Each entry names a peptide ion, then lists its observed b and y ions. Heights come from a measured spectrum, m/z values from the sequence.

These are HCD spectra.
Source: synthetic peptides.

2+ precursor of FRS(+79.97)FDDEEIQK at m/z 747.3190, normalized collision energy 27
147.113 420 y1
275.171 609 y2
304.177 220 b2
388.255 410 y3
471.175 130 b3
517.298 270 y4
553.695 310 b8^2+
610.237 50 b9^2+
646.341 450 y5
673.785 60 y10^2+
674.266 70 b10^2+
733.271 320 b5
761.368 340 y6
848.297 400 b6
876.395 100 y7
977.340 240 b7
1023.463 190 y8
1106.383 999 b8
1190.461 160 y9
1219.467 879 b9
1347.525 430 b10

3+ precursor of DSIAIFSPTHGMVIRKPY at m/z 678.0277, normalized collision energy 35
182.081 64 y1
203.066 290 b2
279.134 419 y2
316.150 763 b3
387.187 677 b4
407.229 97 y3
500.271 32 b5
535.269 11 b10^2+
550.805 655 y9^2+
563.330 183 y4
601.329 172 y10^2+
649.856 999 y11^2+
676.414 161 y5
693.372 730 y12^2+
766.906 806 y13^2+
775.482 172 y6
823.448 462 y14^2+
858.966 601 y15^2+
906.523 150 y7
915.508 32 y16^2+
963.544 687 y8
1100.603 193 y9
1201.651 107 y10
1298.704 236 y11
1385.736 86 y12
1532.804 43 y13

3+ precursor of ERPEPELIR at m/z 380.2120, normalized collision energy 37
175.119 999 y1
286.151 679 b2
288.203 500 y2
314.195 50 y5^2+
383.204 260 b3
401.287 669 y3
512.246 649 b4
530.330 390 y4
609.299 20 b5
627.382 170 y5
738.342 50 b6